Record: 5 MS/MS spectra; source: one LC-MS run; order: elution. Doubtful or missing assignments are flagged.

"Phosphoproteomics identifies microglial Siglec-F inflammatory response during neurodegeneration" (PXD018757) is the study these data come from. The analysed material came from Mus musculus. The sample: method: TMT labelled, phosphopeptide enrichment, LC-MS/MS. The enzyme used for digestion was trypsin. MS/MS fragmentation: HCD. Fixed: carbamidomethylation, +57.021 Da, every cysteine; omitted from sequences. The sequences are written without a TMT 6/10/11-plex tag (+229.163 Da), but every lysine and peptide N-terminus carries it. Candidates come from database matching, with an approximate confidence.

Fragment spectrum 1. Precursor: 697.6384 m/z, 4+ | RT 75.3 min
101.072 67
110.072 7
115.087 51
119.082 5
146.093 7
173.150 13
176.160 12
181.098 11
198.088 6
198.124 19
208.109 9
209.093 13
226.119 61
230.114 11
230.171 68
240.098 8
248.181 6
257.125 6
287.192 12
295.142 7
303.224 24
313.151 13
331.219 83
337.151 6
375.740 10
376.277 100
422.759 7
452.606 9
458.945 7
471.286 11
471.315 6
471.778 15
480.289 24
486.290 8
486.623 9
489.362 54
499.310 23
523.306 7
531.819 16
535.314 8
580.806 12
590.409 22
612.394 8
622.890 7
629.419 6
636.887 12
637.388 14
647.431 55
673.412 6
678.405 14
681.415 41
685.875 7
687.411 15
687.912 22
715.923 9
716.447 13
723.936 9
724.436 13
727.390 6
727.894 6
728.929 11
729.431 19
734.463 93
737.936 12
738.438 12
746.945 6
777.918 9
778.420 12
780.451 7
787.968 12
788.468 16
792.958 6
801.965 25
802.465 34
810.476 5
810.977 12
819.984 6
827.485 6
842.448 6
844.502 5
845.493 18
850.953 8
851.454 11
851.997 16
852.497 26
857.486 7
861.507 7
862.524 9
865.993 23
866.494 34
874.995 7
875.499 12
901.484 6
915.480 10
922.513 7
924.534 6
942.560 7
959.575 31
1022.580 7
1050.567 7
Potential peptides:
1. TPALS[+79.9663]PQRPLTTQQPQSGTLK, very high
Molecular formula: C113[13C]8H206N31[15N]2O39P
Calculated mass: 2786.5097 Da
Backbone bonds with an ion: 13 of 20
Protein's organism: Mus musculus
Matched peaks: y1 at 376.277; y2 at 489.362; y3 at 590.409; y4 at 647.431; y5 at 734.463; y6 at 862.524; y7 at 959.575; y7 2+ at 480.289; b1 at 331.219; b3 at 499.310; b4 at 612.394; b8 2+ at 580.806; b10 2+ at 685.875; b13 2+ at 850.953; y3-NH3 2+ at 287.192; y4-H2O at 629.419; y5-H2O at 716.447; y6-NH3 at 845.493; y6-H2O 2+ at 422.759; y7-H2O 2+ at 471.286; y7-NH3 2+ at 471.778; y8-H2O 2+ at 535.314; b5-H3PO4 at 681.415; b8-H3PO4 2+ at 531.819; b10-H3PO4 2+ at 636.887; b11-H3PO4 2+ at 687.411; b11-H2O 2+ at 727.390; b12-H3PO4 2+ at 737.936; b12-H2O 2+ at 777.918; b13-H3PO4 2+ at 801.965; b14-H3PO4 2+ at 865.993; b18-H3PO4 2+ at 1050.567; a1 at 303.224; a3 at 471.315; PQ-CO internal at 198.124; PQ internal at 226.119; TQ internal at 230.114; QQ internal at 257.125; PQS-H2O internal at 295.142; PQS internal at 313.151; imm(Q) at 101.072; cleaved tag at 230.171; b10-H3PO4 2+ isotope at 637.388; b11-H3PO4 2+ isotope at 687.912; b11-H2O 2+ isotope at 727.894; b12-H3PO4 2+ isotope at 738.438; b12-H2O 2+ isotope at 778.420; b13-H3PO4 2+ isotope at 802.465; b13 2+ isotope at 851.454; b14-H3PO4 2+ isotope at 866.494

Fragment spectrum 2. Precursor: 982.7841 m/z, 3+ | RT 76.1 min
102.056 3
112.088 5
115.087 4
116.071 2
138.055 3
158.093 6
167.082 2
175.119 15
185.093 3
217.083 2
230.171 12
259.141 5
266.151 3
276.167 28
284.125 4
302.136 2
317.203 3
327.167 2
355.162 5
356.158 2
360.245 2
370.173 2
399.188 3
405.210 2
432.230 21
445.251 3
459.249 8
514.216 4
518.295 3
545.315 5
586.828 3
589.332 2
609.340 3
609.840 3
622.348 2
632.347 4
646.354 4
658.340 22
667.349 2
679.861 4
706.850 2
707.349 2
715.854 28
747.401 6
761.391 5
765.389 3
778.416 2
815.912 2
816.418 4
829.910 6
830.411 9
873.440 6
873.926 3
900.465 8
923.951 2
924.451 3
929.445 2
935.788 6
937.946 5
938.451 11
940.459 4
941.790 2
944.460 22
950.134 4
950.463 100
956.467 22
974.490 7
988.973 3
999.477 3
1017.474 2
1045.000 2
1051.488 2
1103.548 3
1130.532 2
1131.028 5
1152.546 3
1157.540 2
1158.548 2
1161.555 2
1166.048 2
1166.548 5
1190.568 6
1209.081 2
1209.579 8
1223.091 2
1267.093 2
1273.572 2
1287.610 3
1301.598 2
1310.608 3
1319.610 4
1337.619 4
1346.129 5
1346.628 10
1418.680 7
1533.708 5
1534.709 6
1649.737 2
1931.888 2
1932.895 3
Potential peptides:
1. SDISERPSVDDVESETGS[+79.9663]TGALETR, high
2. SDISERPSVDDVESET[+79.9663]GSTGALETR, very low
These differ only in where the modification sits.
Molecular formula: C113[13C]4H194N32[15N]O53P
Calculated mass: 2945.3342 Da
Backbone bonds with an ion: 18 of 24
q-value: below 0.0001
Matched peaks for the first candidate: y1 at 175.119; y2 at 276.167; y3 at 405.210; y4 at 518.295; y5 at 589.332; y6 at 646.354; y7 at 747.401; b1 at 317.203; b2 at 432.230; b3 at 545.315; b4 at 632.347; b5 at 761.391; b6 2+ at 459.249; b10 2+ at 658.340; b11 2+ at 715.854; b12 2+ at 765.389; b13 2+ at 829.910; b15 2+ at 937.946; y1-NH3 at 158.093; y2-NH3 at 259.141; y8-H3PO4 at 816.418; y10-H3PO4 at 974.490; y12-H3PO4 at 1190.568; y13-H3PO4 at 1319.610; y14-H3PO4 at 1418.680; y15-H3PO4 at 1533.708; y19-H3PO4 at 1931.888; y22-H3PO4 2+ at 1152.546; y23-H3PO4 2+ at 1209.081; b6-NH3 at 900.465; b11-H2O 2+ at 706.850; b18-H3PO4 2+ at 1051.488; b20-H3PO4 2+ at 1130.532; b21-H3PO4 2+ at 1166.048; prec-H3PO4 3+ at 950.134; PS-H2O internal at 167.082; PS internal at 185.093; SE internal at 217.083; SVD-H2O internal at 284.125; SVD internal at 302.136; PSVD internal at 399.188; PSVDD internal at 514.216; imm(E) at 102.056; imm(R-NH3) at 112.088; cleaved tag at 230.171; b11-H2O 2+ isotope at 707.349; b13 2+ isotope at 830.411; b20-H3PO4 2+ isotope at 1131.028; y15-H3PO4 isotope at 1534.709; y19-H3PO4 isotope at 1932.895

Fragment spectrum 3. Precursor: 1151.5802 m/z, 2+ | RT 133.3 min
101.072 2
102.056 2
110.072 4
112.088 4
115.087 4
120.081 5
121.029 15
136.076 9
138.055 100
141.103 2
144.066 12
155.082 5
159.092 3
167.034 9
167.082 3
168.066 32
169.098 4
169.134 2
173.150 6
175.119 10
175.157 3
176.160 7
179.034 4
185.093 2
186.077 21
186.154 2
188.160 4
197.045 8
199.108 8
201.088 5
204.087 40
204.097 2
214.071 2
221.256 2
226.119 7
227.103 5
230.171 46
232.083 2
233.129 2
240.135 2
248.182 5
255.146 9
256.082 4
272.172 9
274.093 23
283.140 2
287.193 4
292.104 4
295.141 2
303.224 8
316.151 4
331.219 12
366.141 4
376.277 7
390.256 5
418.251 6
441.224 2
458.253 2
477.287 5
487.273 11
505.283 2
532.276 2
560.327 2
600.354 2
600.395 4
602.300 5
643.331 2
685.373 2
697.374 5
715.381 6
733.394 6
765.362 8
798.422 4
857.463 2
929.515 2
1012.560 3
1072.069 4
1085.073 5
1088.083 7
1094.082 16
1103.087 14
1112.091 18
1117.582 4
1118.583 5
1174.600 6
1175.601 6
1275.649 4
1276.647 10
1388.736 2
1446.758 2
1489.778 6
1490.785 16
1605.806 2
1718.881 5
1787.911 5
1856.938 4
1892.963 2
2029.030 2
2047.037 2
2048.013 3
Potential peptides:
1. TSSLDT[+79.9663]ITGPYLTGQWPR, high
2. TSS[+79.9663]LDTITGPYLTGQWPR, very low
These differ only in where the modification sits.
Molecular formula: C97[13C]4H158N24[15N]O34P
Calculated mass: 2301.1245 Da
Backbone bonds with an ion: 13 of 17
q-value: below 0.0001
Protein's organism: Mus musculus
Matched peaks for the first candidate: y1 at 175.119; y2 at 272.172; y3 at 458.253; y5 at 643.331; y7 at 857.463; y9 at 1117.582; y10 at 1174.600; y11 at 1275.649; y12 at 1388.736; b1 at 331.219; b2 at 418.251; b3 at 505.283; b5 at 733.394; y2-NH3 at 255.146; y3-NH3 at 441.224; b3-H2O at 487.273; b4-H2O at 600.354; b5-H2O at 715.381; b7-H3PO4 at 929.515; a1 at 303.224; a2 at 390.256; a3 at 477.287; imm(Q) at 101.072; imm(R-NH3) at 112.088; imm(Y) at 136.076; imm(W) at 159.092; cleaved tag at 230.171; y9 isotope at 1118.583; y10 isotope at 1175.601

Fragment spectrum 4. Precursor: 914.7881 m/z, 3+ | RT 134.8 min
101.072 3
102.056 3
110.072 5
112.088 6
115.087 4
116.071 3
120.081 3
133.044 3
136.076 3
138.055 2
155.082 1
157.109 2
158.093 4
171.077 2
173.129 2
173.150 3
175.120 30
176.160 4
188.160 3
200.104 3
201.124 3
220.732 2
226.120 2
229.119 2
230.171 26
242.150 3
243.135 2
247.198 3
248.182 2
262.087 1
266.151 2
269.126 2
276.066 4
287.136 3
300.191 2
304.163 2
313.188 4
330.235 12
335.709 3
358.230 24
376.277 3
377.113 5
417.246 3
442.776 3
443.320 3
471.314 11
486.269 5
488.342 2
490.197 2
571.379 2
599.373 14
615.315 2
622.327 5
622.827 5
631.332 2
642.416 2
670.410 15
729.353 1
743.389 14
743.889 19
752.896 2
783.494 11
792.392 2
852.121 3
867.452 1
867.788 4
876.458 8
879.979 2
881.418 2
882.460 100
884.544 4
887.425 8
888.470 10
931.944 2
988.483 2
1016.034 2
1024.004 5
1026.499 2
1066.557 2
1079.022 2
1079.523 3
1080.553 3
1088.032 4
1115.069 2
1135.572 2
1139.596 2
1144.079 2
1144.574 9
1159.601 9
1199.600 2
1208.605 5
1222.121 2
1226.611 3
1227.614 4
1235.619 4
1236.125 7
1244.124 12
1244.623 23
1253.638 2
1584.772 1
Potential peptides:
1. QLQALTCDLESLRGTNES[+79.9663]LER, very high
Molecular formula: C107[13C]4H190N32[15N]O43PS
Calculated mass: 2741.3258 Da
Backbone bonds with an ion: 10 of 20
Protein's organism: Mus musculus
Matched peaks: y1 at 175.120; y2 at 304.163; y3 at 417.246; b1 at 358.230; b2 at 471.314; b3 at 599.373; b4 at 670.410; b5 at 783.494; b6 at 884.544; b8 at 1159.601; y1-H2O at 157.109; y1-NH3 at 158.093; y2-NH3 at 287.136; y4-H3PO4 at 486.269; y5-H3PO4 at 615.315; y6-H3PO4 at 729.353; y8-H3PO4 at 887.425; y11-H3PO4 2+ at 622.327; y13-H3PO4 2+ at 743.389; y20-H3PO4 2+ at 1144.079; b20-H3PO4 2+ at 1235.619; a1 at 330.235; a2 at 443.320; a3 at 571.379; a4 at 642.416; LQA internal at 313.188; TCD internal at 377.113; LTCD internal at 490.197; imm(Q) at 101.072; imm(E) at 102.056; imm(R-NH3) at 112.088; imm(C(cam)) at 133.044; cleaved tag at 230.171; y11-H3PO4 2+ isotope at 622.827; y13-H3PO4 2+ isotope at 743.889; b20-H3PO4 2+ isotope at 1236.125

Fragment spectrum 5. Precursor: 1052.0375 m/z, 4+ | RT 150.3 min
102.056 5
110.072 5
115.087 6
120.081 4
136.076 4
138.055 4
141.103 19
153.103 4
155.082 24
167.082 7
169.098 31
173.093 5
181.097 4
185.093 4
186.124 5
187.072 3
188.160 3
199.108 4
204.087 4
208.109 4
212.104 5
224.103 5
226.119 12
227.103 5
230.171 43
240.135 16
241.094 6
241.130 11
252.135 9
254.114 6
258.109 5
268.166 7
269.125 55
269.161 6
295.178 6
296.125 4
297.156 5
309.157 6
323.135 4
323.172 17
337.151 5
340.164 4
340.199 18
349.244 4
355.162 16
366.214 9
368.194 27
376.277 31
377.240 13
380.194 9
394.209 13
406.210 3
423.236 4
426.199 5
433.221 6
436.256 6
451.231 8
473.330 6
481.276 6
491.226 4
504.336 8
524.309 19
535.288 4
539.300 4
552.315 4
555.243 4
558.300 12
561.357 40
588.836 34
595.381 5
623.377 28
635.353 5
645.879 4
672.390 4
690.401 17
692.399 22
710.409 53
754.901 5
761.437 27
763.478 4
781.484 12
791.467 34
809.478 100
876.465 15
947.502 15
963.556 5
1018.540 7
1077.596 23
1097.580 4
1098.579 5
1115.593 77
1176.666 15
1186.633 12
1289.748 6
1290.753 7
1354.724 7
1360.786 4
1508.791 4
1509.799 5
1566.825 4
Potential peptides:
1. FFVSVPGNVLATLNGSVLDS[+79.9663]PSEGPGPAAPAADAEGQK, low
2. FFVSVPGNVLATLNGS[+79.9663]VLDSPSEGPGPAAPAADAEGQK, very low
3. FFVSVPGNVLATLNGSVLDSPS[+79.9663]EGPGPAAPAADAEGQK, very low
4. FFVSVPGNVLAT[+79.9663]LNGSVLDSPSEGPGPAAPAADAEGQK, very low
These differ only in where the modification sits.
Matched peaks for the first candidate: y1 at 376.277; y2 at 504.336; y3 at 561.357; y4 at 690.401; y5 at 761.437; y6 at 876.465; y7 at 947.502; y8 at 1018.540; y9 at 1115.593; y9 2+ at 558.300; y10 at 1186.633; y12 at 1354.724; y14 at 1508.791; y14 2+ at 754.901; b1 at 377.240; b2 at 524.309; b3 at 623.377; b4 at 710.409; b5 at 809.478; b7 at 963.556; b8 at 1077.596; b9 at 1176.666; b10 at 1289.748; b11 at 1360.786; y4-H2O at 672.390; y9-H2O at 1097.580; b4-H2O at 692.399; b5-H2O at 791.467; a1 at 349.244; a3 at 595.381; a5 at 781.484; PA-CO internal at 141.103; PG internal at 155.082; PS-H2O internal at 167.082; PA internal at 169.098; AT internal at 173.093; PS internal at 185.093; EG internal at 187.072; GPG internal at 212.104; GPA internal at 226.119; PAA internal at 240.135; PGP internal at 252.135; AAD internal at 258.109; PGN internal at 269.125; GPAA internal at 297.156; GPGP internal at 309.157; PGPA internal at 323.172; PAAD internal at 355.162; VPGN internal at 368.194; PGPAA internal at 394.209; PAADA internal at 426.199; PGNVL internal at 481.276; PGNVLA internal at 552.315; PAADAE internal at 555.243; imm(E) at 102.056; imm(F) at 120.081; cleaved tag at 230.171; b10 isotope at 1290.753; y14 isotope at 1509.799